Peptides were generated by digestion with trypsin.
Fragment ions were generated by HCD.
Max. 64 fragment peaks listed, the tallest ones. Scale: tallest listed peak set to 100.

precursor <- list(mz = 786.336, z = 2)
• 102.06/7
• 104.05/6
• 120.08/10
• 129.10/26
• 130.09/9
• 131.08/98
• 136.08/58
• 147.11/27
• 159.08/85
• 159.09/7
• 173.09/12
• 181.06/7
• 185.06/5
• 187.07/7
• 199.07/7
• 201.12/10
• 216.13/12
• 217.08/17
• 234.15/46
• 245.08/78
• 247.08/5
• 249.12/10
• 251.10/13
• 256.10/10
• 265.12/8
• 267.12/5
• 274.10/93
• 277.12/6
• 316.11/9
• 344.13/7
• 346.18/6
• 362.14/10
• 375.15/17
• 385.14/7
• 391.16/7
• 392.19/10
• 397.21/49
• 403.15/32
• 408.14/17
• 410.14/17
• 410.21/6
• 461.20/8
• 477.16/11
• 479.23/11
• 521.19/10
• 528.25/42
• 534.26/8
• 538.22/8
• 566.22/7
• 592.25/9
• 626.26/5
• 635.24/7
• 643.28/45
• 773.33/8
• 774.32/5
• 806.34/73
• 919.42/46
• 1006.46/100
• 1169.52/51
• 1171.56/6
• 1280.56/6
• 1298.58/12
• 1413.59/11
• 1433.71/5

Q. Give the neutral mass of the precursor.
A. Neutral mass: 1570.657 Da; formula: (m/z − 1.00728) × 2.

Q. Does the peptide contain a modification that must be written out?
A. No, there is none to report.

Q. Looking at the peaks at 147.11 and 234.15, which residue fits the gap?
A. The interval measures 87.04 and matches serine (S), residue mass 87.03.

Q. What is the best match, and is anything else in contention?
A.
- SADEYSLYDMYSK (firm, 99%)

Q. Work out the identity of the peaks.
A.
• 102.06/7 imm. E
• 104.05/6 imm. M
• 120.08/10 none
• 129.10/26 y1-H2O
• 130.09/9 y1-NH3
• 131.08/98 a2
• 136.08/58 imm. Y
• 147.11/27 y1
• 159.08/85 b2
• 159.09/7 none
• 173.09/12 none
• 181.06/7 none
• 185.06/5 none
• 187.07/7 int. AD
• 199.07/7 none
• 201.12/10 int. SL
• 216.13/12 y2-H2O
• 217.08/17 int. DE-CO
• 234.15/46 y2
• 245.08/78 int. DE
• 247.08/5 int. DM
• 249.12/10 none
• 251.10/13 int. YS
• 256.10/10 b3-H2O
• 265.12/8 none
• 267.12/5 none
• 274.10/93 b3
• 277.12/6 none
• 316.11/9 int. ADE
• 344.13/7 none
• 346.18/6 none
• 362.14/10 none
• 375.15/17 a4
• 385.14/7 b4-H2O
• 391.16/7 none
• 392.19/10 none
• 397.21/49 y3
• 403.15/32 b4
• 408.14/17 int. DEY
• 410.14/17 int. YDM
• 410.21/6 none
• 461.20/8 none
• 477.16/11 none
• 479.23/11 none
• 521.19/10 none
• 528.25/42 y4
• 534.26/8 none
• 538.22/8 a5
• 566.22/7 b5
• 592.25/9 none
• 626.26/5 none
• 635.24/7 b6-H2O
• 643.28/45 y5
• 773.33/8 none
• 774.32/5 none
• 806.34/73 y6
• 919.42/46 y7
• 1006.46/100 y8
• 1169.52/51 y9
• 1171.56/6 none
• 1280.56/6 y10-H2O
• 1298.58/12 none
• 1413.59/11 y11
• 1433.71/5 none

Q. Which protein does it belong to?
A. Altered inheritance of mitochondria protein 41, mitochondrial (AIM41, Q12032), residues 69 to 81.

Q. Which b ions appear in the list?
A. b2, b3, b4 and b5.

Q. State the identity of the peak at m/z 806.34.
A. m/z: 806.34 | Ion: y6 | Description: the last 6 residues (YDMYSK), charge 1+